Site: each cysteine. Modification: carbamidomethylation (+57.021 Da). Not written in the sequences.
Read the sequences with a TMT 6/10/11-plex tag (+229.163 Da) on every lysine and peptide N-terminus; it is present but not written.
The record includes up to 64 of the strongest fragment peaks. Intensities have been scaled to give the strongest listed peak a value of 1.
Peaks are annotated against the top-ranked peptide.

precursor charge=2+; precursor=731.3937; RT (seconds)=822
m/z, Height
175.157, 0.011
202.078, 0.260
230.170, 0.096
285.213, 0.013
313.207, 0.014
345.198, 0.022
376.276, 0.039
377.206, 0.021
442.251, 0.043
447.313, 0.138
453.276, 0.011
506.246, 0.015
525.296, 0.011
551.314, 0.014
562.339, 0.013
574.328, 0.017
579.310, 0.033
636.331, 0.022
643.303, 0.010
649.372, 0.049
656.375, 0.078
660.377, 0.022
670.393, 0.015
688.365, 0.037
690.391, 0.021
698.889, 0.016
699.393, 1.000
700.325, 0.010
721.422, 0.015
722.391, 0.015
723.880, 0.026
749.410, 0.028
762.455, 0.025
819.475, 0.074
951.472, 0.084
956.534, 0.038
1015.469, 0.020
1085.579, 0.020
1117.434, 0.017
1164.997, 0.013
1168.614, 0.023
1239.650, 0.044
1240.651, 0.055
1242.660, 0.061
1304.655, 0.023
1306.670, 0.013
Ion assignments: 230.170 [cleaved tag]; 376.276 [y(1)]; 377.206 [b(1)]; 442.251 [b(2)-CH4SO]; 447.313 [y(2)]; 506.246 [b(2)]; 562.339 [y(3)]; 579.310 [b(3)-CH4SO]; 636.331 [b(4)-CH4SO]; 643.303 [b(3)]; 649.372 [y(4)]; 699.393 [prec-CH4SO^2]; 700.325 [b(4)]; 722.391 [prec-H2O^2]; 749.410 [b(5)-CH4SO]; 762.455 [y(5)]; 819.475 [y(6)]; 951.472 [b(7)-CH4SO]; 956.534 [y(7)]; 1015.469 [b(7)]; 1085.579 [y(8)]
Match: M(+15.99)EHGISDAK [very strong]
Modifications: oxidation on M1
Calculated monoisotopic mass: 1460.7699 Da
Error: +2.0 ppm
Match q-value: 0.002
Neutral mass: 1460.773 Da

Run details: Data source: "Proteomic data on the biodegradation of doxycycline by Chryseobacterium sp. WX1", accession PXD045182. Sample origin: Chryseobacterium sp. P567. The sample: strain: WX1; material: cells; time: 24 h; medium: doxycycline degradation medium. The enzyme used for digestion was trypsin. MS instrument: Orbitrap Exploris 480 | fragmentation: HCD.